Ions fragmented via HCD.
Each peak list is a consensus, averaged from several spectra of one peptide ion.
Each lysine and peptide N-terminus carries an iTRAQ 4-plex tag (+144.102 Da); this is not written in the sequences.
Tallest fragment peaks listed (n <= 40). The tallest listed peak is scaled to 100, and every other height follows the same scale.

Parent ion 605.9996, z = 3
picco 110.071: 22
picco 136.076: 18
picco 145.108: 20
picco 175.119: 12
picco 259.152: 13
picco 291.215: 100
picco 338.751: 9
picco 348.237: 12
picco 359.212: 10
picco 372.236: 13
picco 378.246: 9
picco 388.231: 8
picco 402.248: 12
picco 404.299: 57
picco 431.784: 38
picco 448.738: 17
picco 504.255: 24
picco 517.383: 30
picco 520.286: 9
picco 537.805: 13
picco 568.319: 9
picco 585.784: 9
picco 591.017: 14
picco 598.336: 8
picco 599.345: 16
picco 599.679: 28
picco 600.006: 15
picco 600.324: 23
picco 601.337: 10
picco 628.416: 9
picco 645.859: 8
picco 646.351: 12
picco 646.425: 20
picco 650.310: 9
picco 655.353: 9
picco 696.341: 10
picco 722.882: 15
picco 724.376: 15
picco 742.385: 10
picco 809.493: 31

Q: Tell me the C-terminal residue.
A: Lysine, symbol K.

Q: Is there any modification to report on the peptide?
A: No modifications to list.

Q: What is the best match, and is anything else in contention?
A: NIPEGSHQYELLK
Probability: 99%
Lower-ranked matches: none found

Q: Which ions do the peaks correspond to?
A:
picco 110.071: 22 [Imm-H]
picco 136.076: 18 [Imm-Y]
picco 145.108: 20 [intact tag]
picco 175.119: 12 [?]
picco 259.152: 13 [b1+]
picco 291.215: 100 [y1+]
picco 338.751: 9 [?]
picco 348.237: 12 [?]
picco 359.212: 10 [?]
picco 372.236: 13 [b2+]
picco 378.246: 9 [?]
picco 388.231: 8 [?]
picco 402.248: 12 [?]
picco 404.299: 57 [y2+]
picco 431.784: 38 [?]
picco 448.738: 17 [?]
picco 504.255: 24 [b8++]
picco 517.383: 30 [y3+]
picco 520.286: 9 [?]
picco 537.805: 13 [y7++]
picco 568.319: 9 [?]
picco 585.784: 9 [b9++]
picco 591.017: 14 [?]
picco 598.336: 8 [b4+]
picco 599.345: 16 [?]
picco 599.679: 28 [?]
picco 600.006: 15 [?]
picco 600.324: 23 [prec-NH3+++]
picco 601.337: 10 [?]
picco 628.416: 9 [y4-H2O+]
picco 645.859: 8 [?]
picco 646.351: 12 [?]
picco 646.425: 20 [y4+]
picco 650.310: 9 [b10++]
picco 655.353: 9 [b5+]
picco 696.341: 10 [?]
picco 722.882: 15 [y11++]
picco 724.376: 15 [b6-H2O+]
picco 742.385: 10 [b6+]
picco 809.493: 31 [y5+]

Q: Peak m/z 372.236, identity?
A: The signal at m/z 372.236 corresponds to b2+, namely the first 2 residues (NI), charge 1+.